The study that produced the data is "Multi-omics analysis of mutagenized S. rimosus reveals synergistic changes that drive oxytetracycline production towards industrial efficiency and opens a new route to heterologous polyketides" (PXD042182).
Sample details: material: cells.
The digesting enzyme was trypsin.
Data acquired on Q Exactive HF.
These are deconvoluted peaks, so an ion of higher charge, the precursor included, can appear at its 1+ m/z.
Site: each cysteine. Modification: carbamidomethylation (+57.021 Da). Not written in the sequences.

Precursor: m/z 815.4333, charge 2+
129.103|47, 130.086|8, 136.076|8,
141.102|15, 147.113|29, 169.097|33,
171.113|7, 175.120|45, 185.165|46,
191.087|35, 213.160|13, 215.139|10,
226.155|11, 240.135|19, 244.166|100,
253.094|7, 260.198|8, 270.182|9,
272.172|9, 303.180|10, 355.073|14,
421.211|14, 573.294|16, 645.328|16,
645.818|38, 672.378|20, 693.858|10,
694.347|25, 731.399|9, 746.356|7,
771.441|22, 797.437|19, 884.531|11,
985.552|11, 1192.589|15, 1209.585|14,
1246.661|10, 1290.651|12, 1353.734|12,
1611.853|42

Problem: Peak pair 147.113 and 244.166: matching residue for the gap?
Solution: The residue mass of proline (P) is 97.053, which matches the gap of 97.053.

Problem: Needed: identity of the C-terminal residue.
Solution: Lysine, symbol K.

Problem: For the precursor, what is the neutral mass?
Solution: Multiplying (m/z − 1.00728) by 2 gives a neutral mass of 1628.852 Da.

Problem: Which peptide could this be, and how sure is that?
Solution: LVGGGSM(ox)QIVNNTVPK
Certainty: confident, 99%

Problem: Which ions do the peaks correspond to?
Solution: 147.113 [y1 +K], 244.166 [y2 +P], 672.378 [y6], 771.441 [y7 +V], 884.531 [y8 +I], 1246.661 [y11 +SM(ox)Q], 213.160 [b2 +LV], 270.182 [b3 +G], 746.356 [b8], 129.103 [y1-H2O], 130.086 [y1-NH3], 226.155 [y2-H2O], 185.165 [a2]

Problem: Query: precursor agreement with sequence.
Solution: Referenced to the computed m/z of 815.4351, the error is -2.2 ppm.

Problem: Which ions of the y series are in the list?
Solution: y1, y2, y6, y7, y8 and y11.

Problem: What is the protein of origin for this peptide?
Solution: Vitamin B12-dependent ribonucleotide reductase (nrdJ, A0ABY3YX39), residues 581 to 596.